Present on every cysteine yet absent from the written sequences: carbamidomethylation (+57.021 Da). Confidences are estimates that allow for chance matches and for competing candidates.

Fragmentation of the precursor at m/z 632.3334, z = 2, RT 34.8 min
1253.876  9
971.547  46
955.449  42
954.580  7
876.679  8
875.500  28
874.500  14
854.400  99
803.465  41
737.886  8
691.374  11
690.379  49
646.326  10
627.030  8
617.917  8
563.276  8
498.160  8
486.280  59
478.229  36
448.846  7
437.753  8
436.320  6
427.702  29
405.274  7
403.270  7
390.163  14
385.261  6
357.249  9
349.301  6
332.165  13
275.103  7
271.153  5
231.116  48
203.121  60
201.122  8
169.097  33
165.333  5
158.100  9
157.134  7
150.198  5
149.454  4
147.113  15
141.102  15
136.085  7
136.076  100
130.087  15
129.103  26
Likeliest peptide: [+42.0106]-SYPALSAEQKK, probability 99%
Modified residues: acetylation on the N-terminus; Monoisotopic mass: 1262.6507 Da; Error: +1.2 ppm; Share of listed intensity explained: 41%; Observed mass: 1262.652 Da
Fragment assignments: 147.113 (y(1) +K), 403.270 (y(3) +QK), 690.379 (y(6) +SAE), 803.465 (y(7) +L), 874.500 (y(8) +A), 437.753 (y(8)(2+)), 971.547 (y(9) +P), 486.280 (y(9)(2+)), 390.163 (b(3) +[+42.0106]-SYP), 129.103 (y(1)-H2O), 130.087 (y(1)-NH3), 275.103 (b(2)-H2O), 136.076 (imm(Y))

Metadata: In terms of species, the sample is from Homo sapiens. Ion dissociation was performed by HCD.